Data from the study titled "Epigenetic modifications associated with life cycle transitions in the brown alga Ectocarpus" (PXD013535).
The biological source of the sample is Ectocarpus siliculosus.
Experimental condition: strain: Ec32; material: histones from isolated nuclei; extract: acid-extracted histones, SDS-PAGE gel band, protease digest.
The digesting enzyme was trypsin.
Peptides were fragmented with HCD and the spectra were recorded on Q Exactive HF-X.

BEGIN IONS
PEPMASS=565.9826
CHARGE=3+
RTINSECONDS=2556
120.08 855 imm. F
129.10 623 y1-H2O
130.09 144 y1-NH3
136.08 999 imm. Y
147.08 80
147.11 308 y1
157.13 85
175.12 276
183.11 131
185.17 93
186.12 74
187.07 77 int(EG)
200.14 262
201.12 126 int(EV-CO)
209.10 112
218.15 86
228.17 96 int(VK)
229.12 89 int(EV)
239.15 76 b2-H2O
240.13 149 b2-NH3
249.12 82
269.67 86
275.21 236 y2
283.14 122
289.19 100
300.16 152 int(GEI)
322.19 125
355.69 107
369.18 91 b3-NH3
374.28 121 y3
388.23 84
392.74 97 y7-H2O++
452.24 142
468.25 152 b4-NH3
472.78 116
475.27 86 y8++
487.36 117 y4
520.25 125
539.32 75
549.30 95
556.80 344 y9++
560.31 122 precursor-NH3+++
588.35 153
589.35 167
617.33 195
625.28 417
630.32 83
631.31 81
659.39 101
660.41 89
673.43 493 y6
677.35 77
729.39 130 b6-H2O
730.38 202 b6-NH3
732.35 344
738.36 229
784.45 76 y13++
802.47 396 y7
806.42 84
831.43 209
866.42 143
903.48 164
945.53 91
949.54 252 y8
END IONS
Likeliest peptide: QKEVVYFEGEIVKK [secure, 99%]
Chemical formula: C79H126N18O23; Calculated mass: 1694.9243 Da; Explained intensity: 57%; Protein match: Uncharacterized protein (Esi_0154_0038, D7FL62); Position in protein: 71-84; Order taken from the database: K2-V5, G9-E10